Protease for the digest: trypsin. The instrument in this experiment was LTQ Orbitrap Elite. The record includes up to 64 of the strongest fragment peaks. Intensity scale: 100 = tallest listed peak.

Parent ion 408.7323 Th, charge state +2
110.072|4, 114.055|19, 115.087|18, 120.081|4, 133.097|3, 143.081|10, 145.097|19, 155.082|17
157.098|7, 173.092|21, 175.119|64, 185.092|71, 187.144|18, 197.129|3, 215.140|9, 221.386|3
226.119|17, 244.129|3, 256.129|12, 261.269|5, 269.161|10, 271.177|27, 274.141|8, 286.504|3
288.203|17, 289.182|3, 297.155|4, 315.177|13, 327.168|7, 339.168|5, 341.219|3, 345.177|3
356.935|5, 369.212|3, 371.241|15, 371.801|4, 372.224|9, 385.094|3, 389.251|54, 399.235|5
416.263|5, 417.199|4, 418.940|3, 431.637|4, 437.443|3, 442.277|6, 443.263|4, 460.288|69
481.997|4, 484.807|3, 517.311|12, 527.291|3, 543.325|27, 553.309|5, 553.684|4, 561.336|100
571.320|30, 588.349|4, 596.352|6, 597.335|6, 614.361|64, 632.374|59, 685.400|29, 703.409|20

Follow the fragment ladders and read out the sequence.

The 2+ precursor at m/z 408.7323 corresponds to a neutral mass of 815.450 Da.

For the y series, read from the C-terminus and start from water plus a proton (19.018):
y1 175.119: +156.101 = R
y2 288.203: +113.084 = L/I
y3 389.251: +101.048 = T
y4 460.288: +71.037 = A
y5 561.336: +101.048 = T
y6 632.374: +71.038 = A
y7 703.409: +71.035 = A
Gap between the last y ion and the whole peptide (MH+): 113.05 = A with the terminal +42.01

b ions, from the N-terminus, starting at a proton (1.007):
b1 114.055: +113.048 = A with the terminal +42.01
b2 185.092: +71.037 = A
b3 256.129: +71.037 = A

Match: [Acetyl]-AAATATLR, calculated mass 815.450 Da. The mass differences alone cannot distinguish L from I.

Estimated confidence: 99%
Identified fragments: 175.12 -> y1, 288.20 -> y2, 389.25 -> y3, 460.29 -> y4, 561.34 -> y5, 632.37 -> y6, 703.41 -> y7, 114.06 -> b1, 185.09 -> b2, 256.13 -> b3, 271.18 -> y2-NH3, 371.24 -> y3-H2O, 372.22 -> y3-NH3, 442.28 -> y4-H2O, 443.26 -> y4-NH3, 543.33 -> y5-H2O, 614.36 -> y6-H2O, 685.40 -> y7-H2O, 339.17 -> b4-H2O, 157.10 -> a2, 115.09 -> internal AA-CO, 143.08 -> internal AA, 145.10 -> internal AT-CO, 155.08 -> internal AT-H2O, 173.09 -> internal AT, 187.14 -> internal TL-CO, 197.13 -> internal TL-H2O, 215.14 -> internal TL, 226.12 -> internal AAT-H2O, 244.13 -> internal AAT, 274.14 -> internal TAT, 345.18 -> internal ATAT